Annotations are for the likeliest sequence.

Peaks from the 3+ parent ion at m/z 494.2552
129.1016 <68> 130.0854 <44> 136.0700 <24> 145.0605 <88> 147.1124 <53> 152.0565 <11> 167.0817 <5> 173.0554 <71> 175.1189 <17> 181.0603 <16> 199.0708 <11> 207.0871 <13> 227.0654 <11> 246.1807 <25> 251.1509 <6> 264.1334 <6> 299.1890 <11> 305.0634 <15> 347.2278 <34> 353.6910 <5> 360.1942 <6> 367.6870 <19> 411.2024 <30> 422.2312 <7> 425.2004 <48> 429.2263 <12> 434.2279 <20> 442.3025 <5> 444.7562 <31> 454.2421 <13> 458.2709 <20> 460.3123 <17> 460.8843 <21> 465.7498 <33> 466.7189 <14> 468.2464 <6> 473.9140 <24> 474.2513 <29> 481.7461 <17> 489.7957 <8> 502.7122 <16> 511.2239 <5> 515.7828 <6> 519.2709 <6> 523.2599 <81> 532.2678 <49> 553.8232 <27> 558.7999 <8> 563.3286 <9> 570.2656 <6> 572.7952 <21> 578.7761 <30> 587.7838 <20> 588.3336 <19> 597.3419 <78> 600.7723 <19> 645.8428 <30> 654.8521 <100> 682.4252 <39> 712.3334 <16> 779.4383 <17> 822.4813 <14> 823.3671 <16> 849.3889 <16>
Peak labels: 147.1124 is y1, 246.1807 is y2, 347.2278 is y3, 460.3123 is y4, 299.1890 is y5++, 822.4813 is y8, 489.7957 is y9++, 553.8232 is y10++, 597.3419 is y11++, 654.8521 is y12++, 173.0554 is b1, 511.2239 is b9++, 129.1016 is y1-H2O, 130.0854 is y1-NH3, 442.3025 is y4-H2O, 588.3336 is y11-H2O++, 645.8428 is y12-H2O++, 502.7122 is b9-NH3++, 145.0605 is a1, 251.1509 is internal HL
Candidate peptides:
  [+43.0058]-EDSQRPGAHLTVK - 0.90
Chemical formula: C61H101N21O22
Theoretical neutral mass: 1479.7430 Da
Precursor error: +0.5 ppm
Backbone bonds with an ion: 10 of 12
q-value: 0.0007
Neutral mass: 1479.744 Da

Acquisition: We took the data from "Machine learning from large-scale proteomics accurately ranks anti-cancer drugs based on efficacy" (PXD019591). Sampled organism(s): Homo sapiens. Recorded for this sample: material: cancer cell line. Enzyme: trypsin. What were the spectra measured on? Q Exactive Plus.